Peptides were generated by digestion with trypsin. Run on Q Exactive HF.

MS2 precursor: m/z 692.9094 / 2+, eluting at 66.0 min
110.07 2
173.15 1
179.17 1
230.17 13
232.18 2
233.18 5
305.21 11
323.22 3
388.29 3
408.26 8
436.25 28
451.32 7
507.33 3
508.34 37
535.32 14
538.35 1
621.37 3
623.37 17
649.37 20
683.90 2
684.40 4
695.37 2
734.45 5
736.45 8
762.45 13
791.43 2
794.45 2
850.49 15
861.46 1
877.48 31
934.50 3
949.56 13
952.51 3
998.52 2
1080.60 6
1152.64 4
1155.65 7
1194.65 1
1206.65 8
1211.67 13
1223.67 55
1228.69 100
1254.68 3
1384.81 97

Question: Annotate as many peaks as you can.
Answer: 451.32 y(1) +K[TMTpro]; 508.34 y(2) +G; 623.37 y(3) +D; 736.45 y(4) +I; 850.49 y(5) +N; 949.56 y(6) +V; 436.25 b(1) +[TMTpro]-M; 535.32 b(2) +V; 649.37 b(3) +N; 762.45 b(4) +I; 877.48 b(5) +D; 934.50 b(6) +G; 408.26 a(1); 507.33 a(2); 621.37 a(3); 734.45 a(4); 683.90 parent-H2O(2+); 684.40 parent-NH3(2+); 1384.81 parent; 305.21 intact tag

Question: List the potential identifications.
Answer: [TMTpro]-MVNIDGK[TMTpro]
Estimated probability: 99%

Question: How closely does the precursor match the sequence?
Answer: theoretical_mz=692.9093; error=+0.1 ppm.

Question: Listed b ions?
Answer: b1, b2, b3, b4, b5 and b6.